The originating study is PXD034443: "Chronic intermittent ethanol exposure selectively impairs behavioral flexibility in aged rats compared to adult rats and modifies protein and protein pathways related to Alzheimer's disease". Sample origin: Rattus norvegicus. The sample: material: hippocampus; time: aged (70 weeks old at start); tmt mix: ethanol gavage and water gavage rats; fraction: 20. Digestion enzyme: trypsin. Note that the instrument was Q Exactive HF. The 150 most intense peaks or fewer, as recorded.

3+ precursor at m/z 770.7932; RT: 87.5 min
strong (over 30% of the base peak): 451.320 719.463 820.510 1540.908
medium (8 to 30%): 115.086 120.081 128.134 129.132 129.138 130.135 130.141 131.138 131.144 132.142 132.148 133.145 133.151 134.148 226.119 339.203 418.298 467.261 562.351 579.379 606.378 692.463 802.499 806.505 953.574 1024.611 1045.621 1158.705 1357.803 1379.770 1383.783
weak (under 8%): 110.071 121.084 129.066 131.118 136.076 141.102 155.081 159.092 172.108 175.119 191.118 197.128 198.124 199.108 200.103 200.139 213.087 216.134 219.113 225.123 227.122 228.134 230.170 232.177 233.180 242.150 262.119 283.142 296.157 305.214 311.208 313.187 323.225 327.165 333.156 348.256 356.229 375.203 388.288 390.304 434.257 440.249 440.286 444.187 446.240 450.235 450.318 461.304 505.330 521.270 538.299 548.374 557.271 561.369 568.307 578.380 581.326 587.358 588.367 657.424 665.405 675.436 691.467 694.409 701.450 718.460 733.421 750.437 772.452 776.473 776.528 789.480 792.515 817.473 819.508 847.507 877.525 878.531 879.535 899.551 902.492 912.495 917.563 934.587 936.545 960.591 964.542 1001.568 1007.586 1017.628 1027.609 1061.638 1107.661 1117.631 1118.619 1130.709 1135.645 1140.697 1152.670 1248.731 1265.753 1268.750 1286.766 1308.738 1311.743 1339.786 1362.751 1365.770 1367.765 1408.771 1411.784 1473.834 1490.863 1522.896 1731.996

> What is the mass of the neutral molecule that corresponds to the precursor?
The calculation (m/z − 1.00728) × 3 returns 2309.358 Da.

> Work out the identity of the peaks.
y1+ +K[TMTpro] = 451.320; y2+ +Q = 579.379; y3+ +L = 692.463; y4+ +N = 806.505; y5+ +F = 953.574; y6+ +A = 1024.611; y7+ +Q = 1152.670; y8+ +I = 1265.753; y10+ +PQ = 1490.863; b1+ +[TMTpro]-I = 418.298; b2+ +S = 505.330; b3+ +T = 606.378; b4+ +I = 719.463; b5+ +T = 820.510; b6+ +P = 917.563; b7+ +Q = 1045.621; b8+ +I = 1158.705; b9+ +Q = 1286.766; b10+ +A = 1357.803; b13+ +FNL = 1731.996; y2-H2O+ = 561.369; y2-NH3+ = 562.351; y3-NH3+ = 675.436; y4-NH3+ = 789.480; y5-NH3+ = 936.545; y6-NH3+ = 1007.586; y7-NH3+ = 1135.645; y8-NH3+ = 1248.731; y10-NH3+ = 1473.834; b3-H2O+ = 588.367; b4-H2O+ = 701.450; b5-H2O+ = 802.499; b6-H2O+ = 899.551; b7-H2O+ = 1027.609; b8-H2O+ = 1140.697; b9-H2O+ = 1268.750; b10-H2O+ = 1339.786; a1+ = 390.304; a3+ = 578.380; a4+ = 691.467; a5+ = 792.515; a7+ = 1017.628; a8+ = 1130.709; internal QA-CO = 172.108; internal AF-CO = 191.118; internal PQ-CO = 198.124; internal TP = 199.108; internal QA = 200.103; internal NL-CO = 200.139; internal AF = 219.113; internal PQ = 226.119; internal NL = 228.134; internal QI = 242.150; internal FN = 262.119; internal IQA = 313.187; internal TPQ = 327.165; internal AFN = 333.156; internal PQI = 339.203; internal FNL = 375.203; internal ITPQ = 440.249; internal AFNL = 446.240; internal PQIQ = 467.261; internal PQIQA = 538.299; imm. F = 120.081; intact tag = 305.214; reporter ion = 128.134; reporter ion = 129.132; reporter ion = 129.138; reporter ion = 130.135; reporter ion = 130.141; reporter ion = 131.138; reporter ion = 131.144; reporter ion = 132.142; reporter ion = 132.148; reporter ion = 133.145; reporter ion = 133.151; reporter ion = 134.148; imm. F iso1 = 121.084; internal PQ iso1 = 227.122

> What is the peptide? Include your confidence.
[TMTpro]-ISTITPQIQAFNLQK[TMTpro]
Certainty: 0.99
Competing matches: none

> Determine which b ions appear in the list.
b1, b2, b3, b4, b5, b6, b7, b8, b9, b10 and b13.

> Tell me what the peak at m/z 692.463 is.
m/z 692.463 corresponds to y3+, i.e. the last 3 residues (LQK), charge 1+.